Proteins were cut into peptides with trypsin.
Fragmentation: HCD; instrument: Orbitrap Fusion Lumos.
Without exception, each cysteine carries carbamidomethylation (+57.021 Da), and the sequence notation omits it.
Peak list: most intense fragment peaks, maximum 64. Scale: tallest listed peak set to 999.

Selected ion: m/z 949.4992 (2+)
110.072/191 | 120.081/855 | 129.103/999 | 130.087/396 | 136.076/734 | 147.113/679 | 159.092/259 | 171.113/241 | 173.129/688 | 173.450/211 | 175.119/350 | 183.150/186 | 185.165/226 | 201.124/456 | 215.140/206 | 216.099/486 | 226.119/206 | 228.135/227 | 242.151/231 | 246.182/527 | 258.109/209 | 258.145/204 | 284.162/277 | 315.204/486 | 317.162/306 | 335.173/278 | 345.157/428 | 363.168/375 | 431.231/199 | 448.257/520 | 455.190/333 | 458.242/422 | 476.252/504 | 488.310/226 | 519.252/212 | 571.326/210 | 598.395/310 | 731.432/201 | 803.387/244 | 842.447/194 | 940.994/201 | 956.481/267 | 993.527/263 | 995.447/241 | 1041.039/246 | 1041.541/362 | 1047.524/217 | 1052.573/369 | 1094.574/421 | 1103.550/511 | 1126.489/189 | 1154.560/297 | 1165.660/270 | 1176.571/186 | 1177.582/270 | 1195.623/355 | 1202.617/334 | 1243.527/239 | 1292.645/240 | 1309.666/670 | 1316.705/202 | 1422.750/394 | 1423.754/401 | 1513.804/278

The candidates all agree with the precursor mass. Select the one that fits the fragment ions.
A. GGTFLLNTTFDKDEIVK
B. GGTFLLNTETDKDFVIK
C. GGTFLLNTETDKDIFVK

The answer is A. Ion matches (b and y): 12 for A, 8 for B and 9 for C.

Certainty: secure, 99%
What each peak is:
147.113: y1
246.182: y2
488.310: y4
731.432: y6
993.527: y8
1094.574: y9
1195.623: y10
1309.666: y11
1422.750: y12
216.099: b3
363.168: b4
476.252: b5
129.103: y1-H2O
130.087: y1-NH3
1292.645: y11-NH3
345.157: b4-H2O
458.242: b5-H2O
571.326: b6-H2O
335.173: a4
448.257: a5
940.994: parent-NH3 2+
120.081: imm(F)
1423.754: y12 13C